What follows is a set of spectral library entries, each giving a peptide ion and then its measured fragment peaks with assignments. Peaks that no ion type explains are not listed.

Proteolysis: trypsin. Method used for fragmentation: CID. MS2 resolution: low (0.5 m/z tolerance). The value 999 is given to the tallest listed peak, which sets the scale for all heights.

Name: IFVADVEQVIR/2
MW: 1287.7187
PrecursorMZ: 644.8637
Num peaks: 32
233.20 319 a2
261.06 420 b2
288.12 144 y2
360.27 287 b3
361.37 42 b3+i
387.17 256 y3
403.14 43 a4
431.21 197 b4
514.57 168 y9^2
515.22 599 y4
516.38 96 y4+i
528.21 94 b5-H2O
546.33 280 b5
588.15 142 y10^2
626.35 211 y5-H2O
743.36 308 y6
774.24 95 b7
775.27 59 b7+i
840.39 34 y7-H2O
858.40 752 y7
859.39 268 y7+i
884.34 35 b8-H2O
902.43 172 b8
929.40 999 y8
930.41 548 y8+i
1001.44 425 b9
1002.40 142 b9+i
1028.51 990 y9
1029.50 599 y9+i
1114.46 270 b10
1115.59 194 b10+i
1175.58 32 y10
Certainty: firm, 99%

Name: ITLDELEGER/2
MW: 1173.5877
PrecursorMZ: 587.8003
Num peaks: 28
187.26 68 a2
215.23 196 b2
310.11 159 b3-H2O
361.25 284 y3
443.44 119 b4
480.65 218 y8^2
490.19 347 y4
491.07 98 y4+i
544.35 78 a5
554.30 100 b5-H2O
572.26 193 b5
578.81 365 precursor-H2O^2
603.30 314 y5
604.25 102 y5+i
667.40 48 b6-H2O
685.54 49 b6
732.52 251 y6
733.50 117 y6+i
796.56 58 b7-H2O
814.57 103 b7
815.60 50 b7+i
847.36 593 y7
848.35 230 y7+i
942.58 38 y8-H2O
960.48 999 y8
961.50 432 y8+i
1061.54 237 y9
1062.52 90 y9+i
Certainty: firm, 99%

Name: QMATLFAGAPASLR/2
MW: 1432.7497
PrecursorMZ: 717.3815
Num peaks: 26
415.26 48 b4-NH3
527.25 65 b5-H2O
528.37 83 b5-NH3
543.28 340 y5
544.24 62 y5+i
545.36 77 b5
614.40 77 y6
664.36 35 a6
671.30 405 y7
672.42 55 y7+i
674.32 57 b6-H2O
675.29 124 b6-NH3
692.25 54 b6
708.75 999 precursor-H2O^2
742.32 281 y8
745.36 71 b7-H2O
746.38 78 b7-NH3
763.30 95 b7
803.37 83 b8-NH3
873.43 59 b9-H2O
874.53 41 b9-H2O+i
889.45 507 y9
890.49 151 y9+i
1002.48 72 y10
1003.68 32 y10+i
1103.72 90 y11
Certainty: firm, 99%